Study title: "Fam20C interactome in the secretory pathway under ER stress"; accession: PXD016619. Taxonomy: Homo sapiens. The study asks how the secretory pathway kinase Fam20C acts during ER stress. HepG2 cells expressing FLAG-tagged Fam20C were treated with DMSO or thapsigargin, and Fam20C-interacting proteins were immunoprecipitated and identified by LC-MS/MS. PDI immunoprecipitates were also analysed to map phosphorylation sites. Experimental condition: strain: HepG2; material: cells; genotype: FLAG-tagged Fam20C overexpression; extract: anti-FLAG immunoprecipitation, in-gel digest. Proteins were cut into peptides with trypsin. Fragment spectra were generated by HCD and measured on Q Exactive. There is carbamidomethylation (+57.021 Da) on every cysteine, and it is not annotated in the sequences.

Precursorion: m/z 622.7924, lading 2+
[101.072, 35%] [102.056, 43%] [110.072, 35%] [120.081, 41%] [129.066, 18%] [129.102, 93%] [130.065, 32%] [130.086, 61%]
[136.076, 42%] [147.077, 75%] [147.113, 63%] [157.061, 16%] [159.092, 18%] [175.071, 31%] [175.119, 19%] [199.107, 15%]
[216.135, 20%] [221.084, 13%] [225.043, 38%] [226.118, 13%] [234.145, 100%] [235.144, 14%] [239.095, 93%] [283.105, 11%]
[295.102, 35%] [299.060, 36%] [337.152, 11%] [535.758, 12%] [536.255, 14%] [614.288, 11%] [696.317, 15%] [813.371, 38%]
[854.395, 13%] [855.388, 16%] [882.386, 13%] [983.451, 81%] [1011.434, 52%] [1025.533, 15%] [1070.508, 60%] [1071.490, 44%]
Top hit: SSSGLLEWESK + a sodium ion in place of a proton (+21.982 Da) (site open), probability 90%
Source protein: Heterogeneous nuclear ribonucleoprotein L (HNRNPL, P14866)
Position in protein: 542-552
Precursor neutral mass: 1243.570 Da
Fragment assignments:
[101.072, 35%] [none] [102.056, 43%] [imm. E] [110.072, 35%] [none] [120.081, 41%] [none] [129.066, 18%] [none] [129.102, 93%] [y(1)-H2O] [130.065, 32%] [none] [130.086, 61%] [y(1)-NH3]
[136.076, 42%] [none] [147.077, 75%] [a(2)] [147.113, 63%] [y(1)] [157.061, 16%] [b(2)-H2O] [159.092, 18%] [imm. W] [175.071, 31%] [b(2)] [175.119, 19%] [none] [199.107, 15%] [none]
[216.135, 20%] [y(2)-H2O] [221.084, 13%] [none] [225.043, 38%] [none] [226.118, 13%] [none] [234.145, 100%] [y(2)] [235.144, 14%] [none] [239.095, 93%] [none] [283.105, 11%] [none]
[295.102, 35%] [none] [299.060, 36%] [none] [337.152, 11%] [none] [535.758, 12%] [y(9)^2+] [536.255, 14%] [y(9)^2+ 13C] [614.288, 11%] [none] [696.317, 15%] [b(7)] [813.371, 38%] [y(6)]
[854.395, 13%] [a(8)] [855.388, 16%] [none] [882.386, 13%] [b(8)] [983.451, 81%] [none] [1011.434, 52%] [b(9)] [1025.533, 15%] [none] [1070.508, 60%] [y(9)] [1071.490, 44%] [none]